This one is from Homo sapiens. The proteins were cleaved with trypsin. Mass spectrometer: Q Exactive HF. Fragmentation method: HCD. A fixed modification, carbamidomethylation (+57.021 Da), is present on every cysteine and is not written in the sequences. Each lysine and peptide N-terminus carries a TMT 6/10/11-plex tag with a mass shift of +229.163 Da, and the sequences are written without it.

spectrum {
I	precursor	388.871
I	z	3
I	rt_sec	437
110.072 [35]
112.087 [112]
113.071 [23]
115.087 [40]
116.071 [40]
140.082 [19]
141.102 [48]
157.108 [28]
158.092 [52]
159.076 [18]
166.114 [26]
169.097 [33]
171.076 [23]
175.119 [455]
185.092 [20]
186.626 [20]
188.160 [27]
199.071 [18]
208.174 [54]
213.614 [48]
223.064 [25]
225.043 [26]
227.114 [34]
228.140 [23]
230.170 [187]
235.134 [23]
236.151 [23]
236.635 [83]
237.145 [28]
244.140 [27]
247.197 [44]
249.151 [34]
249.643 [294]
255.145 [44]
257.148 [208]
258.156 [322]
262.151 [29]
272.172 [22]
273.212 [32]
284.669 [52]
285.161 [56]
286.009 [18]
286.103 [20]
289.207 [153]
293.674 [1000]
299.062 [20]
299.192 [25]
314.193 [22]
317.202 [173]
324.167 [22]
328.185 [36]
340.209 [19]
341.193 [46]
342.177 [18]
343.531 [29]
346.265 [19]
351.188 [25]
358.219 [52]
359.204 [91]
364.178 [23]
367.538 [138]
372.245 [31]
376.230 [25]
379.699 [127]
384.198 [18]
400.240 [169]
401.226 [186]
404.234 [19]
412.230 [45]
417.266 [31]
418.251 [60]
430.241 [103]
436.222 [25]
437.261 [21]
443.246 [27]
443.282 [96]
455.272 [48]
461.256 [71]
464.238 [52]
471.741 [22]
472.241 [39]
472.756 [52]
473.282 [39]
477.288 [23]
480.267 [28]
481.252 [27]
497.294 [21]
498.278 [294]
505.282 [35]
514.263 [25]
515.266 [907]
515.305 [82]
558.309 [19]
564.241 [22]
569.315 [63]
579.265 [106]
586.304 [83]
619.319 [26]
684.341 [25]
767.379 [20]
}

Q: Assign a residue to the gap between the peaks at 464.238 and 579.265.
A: Taking the difference yields 115.027, in agreement with aspartate (D), residue mass 115.027.

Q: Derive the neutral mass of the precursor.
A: 1163.591 Da = 3 × (m/z − 1.00728).

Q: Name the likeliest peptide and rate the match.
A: SM(ox)DAPSRR
Chance of being right: 99%

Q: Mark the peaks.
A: 112.087 -> Imm-R-NH3, 141.102 -> int. AP-CO, 157.108 -> y1-H2O, 158.092 -> y1-NH3, 166.114 -> y2 2+, 169.097 -> int. AP, 175.119 -> y1, 185.092 -> int. PS, 230.170 -> intact tag, 244.140 -> int. SR, 249.151 -> y4-H2O 2+, 249.643 -> y4-NH3 2+, 258.156 -> y4 2+, 284.669 -> y5-H2O 2+, 285.161 -> y5-NH3 2+, 289.207 -> a1, 293.674 -> y5 2+, 314.193 -> y2-NH3, 317.202 -> b1, 341.193 -> int. PSR, 351.188 -> y6 2+, 367.538 -> prec-CH4SO 3+, 400.240 -> y3-H2O, 401.226 -> y3-NH3, 412.230 -> int. APSR, 418.251 -> y3, 464.238 -> b2, 497.294 -> y4-H2O, 498.278 -> y4-NH3, 515.266 -> b3-CH4SO, 515.305 -> y4, 569.315 -> y5-NH3, 579.265 -> b3, 586.304 -> b4-CH4SO, 684.341 -> y6-NH3